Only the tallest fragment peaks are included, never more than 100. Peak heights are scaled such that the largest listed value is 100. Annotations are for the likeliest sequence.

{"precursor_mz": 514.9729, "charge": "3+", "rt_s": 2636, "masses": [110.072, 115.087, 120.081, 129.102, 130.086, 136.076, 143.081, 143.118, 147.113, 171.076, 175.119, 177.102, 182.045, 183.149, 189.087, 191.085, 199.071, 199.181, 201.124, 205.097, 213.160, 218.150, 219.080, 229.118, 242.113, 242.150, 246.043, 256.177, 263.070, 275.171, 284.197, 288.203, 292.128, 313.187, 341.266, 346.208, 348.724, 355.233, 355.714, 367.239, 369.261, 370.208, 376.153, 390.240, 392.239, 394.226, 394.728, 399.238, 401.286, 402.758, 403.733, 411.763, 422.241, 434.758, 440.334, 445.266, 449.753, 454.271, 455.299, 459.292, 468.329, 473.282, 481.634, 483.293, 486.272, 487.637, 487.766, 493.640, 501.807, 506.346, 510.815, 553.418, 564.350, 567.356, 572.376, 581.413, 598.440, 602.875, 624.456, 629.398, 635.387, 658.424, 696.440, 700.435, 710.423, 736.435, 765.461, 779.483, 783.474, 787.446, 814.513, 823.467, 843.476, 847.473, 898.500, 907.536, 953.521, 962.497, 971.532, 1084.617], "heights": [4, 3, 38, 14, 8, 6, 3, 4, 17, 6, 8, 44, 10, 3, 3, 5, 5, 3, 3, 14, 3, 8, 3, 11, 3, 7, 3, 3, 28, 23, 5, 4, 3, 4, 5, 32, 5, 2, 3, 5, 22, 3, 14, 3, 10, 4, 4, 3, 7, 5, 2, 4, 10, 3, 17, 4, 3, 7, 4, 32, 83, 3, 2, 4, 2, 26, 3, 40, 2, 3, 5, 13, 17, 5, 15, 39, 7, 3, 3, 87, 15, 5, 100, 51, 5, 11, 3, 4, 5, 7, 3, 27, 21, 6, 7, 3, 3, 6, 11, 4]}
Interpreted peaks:
  147.11 y1
  218.15 y2
  275.17 y3
  346.21 y4
  459.29 y5
  572.38 y6
  629.40 y7
  700.44 y8
  847.47 y9
  962.50 y10
  256.18 b2
  369.26 b3
  468.33 b4
  581.41 b5
  696.44 b6
  348.72 b6²⁺
  843.48 b7
  422.24 b7²⁺
  971.53 b9
  486.27 b9²⁺
  1084.62 b10
  129.10 y1-H2O
  130.09 y1-NH3
  201.12 y2-NH3
  783.47 y9-CH4SO
  898.50 y10-CH4SO
  120.08 b2-NH3²⁺
  907.54 b9-CH4SO
  953.52 b9-H2O
  341.27 a3
  440.33 a4
  553.42 a5
  493.64 parent-CH4SO³⁺
  191.09 internal-M(+15.99)A-CO
  213.16 internal-VL
  219.08 internal-M(+15.99)A
  229.12 internal-LD
  242.15 internal-AGL
  263.07 internal-DM(+15.99)
  284.20 internal-GLL
  313.19 internal-LAGA
  355.23 internal-AGLL
  376.15 internal-LDM(+15.99)
Leading candidate: RVLVLDM(+15.99)AGLLAGAK (prob. 0.99)
Calculated monoisotopic mass: 1541.8963 Da
Explained intensity: 69%
Bonds covered: 13 of 14
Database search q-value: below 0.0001
Protein match: Chaperone protein ClpB (clpB1, Q0K9H5)
Location: 235-249
Species: Cupriavidus necator
Likely interfering peptide: GFSTAYLLR [z=2] - y1 175.12, b2 205.10, y2 288.20, b3 292.13, y3 401.29, y4 564.35, y5 635.39, y6 736.44, y7 823.47

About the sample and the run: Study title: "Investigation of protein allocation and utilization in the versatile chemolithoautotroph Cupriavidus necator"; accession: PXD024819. The sample was prepared from Cupriavidus necator H16. Sample details: strain: H16 (DSM 428); genome: GCA_000009285.2; material: whole cells; setting: chemostat steady state; medium: minimal medium, ammonium limitation (fructose carbon source); dilution rate: 0.20 per hour. enzyme=trypsin. Setup: Q Exactive HF, HCD.